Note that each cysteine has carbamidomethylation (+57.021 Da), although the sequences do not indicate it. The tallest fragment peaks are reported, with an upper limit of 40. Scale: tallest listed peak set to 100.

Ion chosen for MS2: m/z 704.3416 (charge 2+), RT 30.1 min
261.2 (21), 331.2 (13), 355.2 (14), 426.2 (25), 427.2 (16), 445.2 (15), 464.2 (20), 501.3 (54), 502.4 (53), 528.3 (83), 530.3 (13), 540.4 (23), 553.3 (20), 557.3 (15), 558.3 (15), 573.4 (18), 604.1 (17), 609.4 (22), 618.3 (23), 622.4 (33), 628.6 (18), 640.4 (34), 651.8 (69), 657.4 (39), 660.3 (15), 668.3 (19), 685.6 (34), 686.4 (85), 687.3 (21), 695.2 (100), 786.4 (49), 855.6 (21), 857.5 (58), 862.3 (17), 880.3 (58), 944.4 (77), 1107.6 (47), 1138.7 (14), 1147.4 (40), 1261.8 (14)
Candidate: ATQYSAEEPAVNK
Confidence: confident
Chemical formula: C60H94N16O23
Precursor mass error: +0.6 ppm
Share of listed intensity explained: 51%
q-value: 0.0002
From protein: Uncharacterized transcriptional regulatory protein YcbL (ycbL, P42244)
Position in protein: 115-127
Observed mass: 1406.669 Da
Explained peaks:
261.2 21 y2
331.2 13 ?
355.2 14 ?
426.2 25 ?
427.2 16 ?
445.2 15 ?
464.2 20 b4
501.3 54 ?
502.4 53 ?
528.3 83 y5
530.3 13 ?
540.4 23 ?
553.3 20 ?
557.3 15 ?
558.3 15 ?
573.4 18 ?
604.1 17 ?
609.4 22 y11-18^2
618.3 23 y11^2
622.4 33 b6
628.6 18 ?
640.4 34 ?
651.8 69 ?
657.4 39 y6
660.3 15 ?
668.3 19 ?
685.6 34 ?
686.4 85 ?
687.3 21 ?
695.2 100 precursor-18^2
786.4 49 y7
855.6 21 ?
857.5 58 y8
862.3 17 b8-18
880.3 58 b8
944.4 77 y9
1107.6 47 y10
1138.7 14 ?
1147.4 40 b11
1261.8 14 ?

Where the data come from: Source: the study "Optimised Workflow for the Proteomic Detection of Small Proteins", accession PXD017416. Species of origin: Bacillus subtilis subsp. subtilis str. 168. Recorded for this sample: strain: 168 trp+; material: cells; extract: trypsin digest; method: LTQ Orbitrap Elite, CID. The digestion used trypsin. The fragments were produced by CID. Fragment m/z values are accurate only to about 0.5.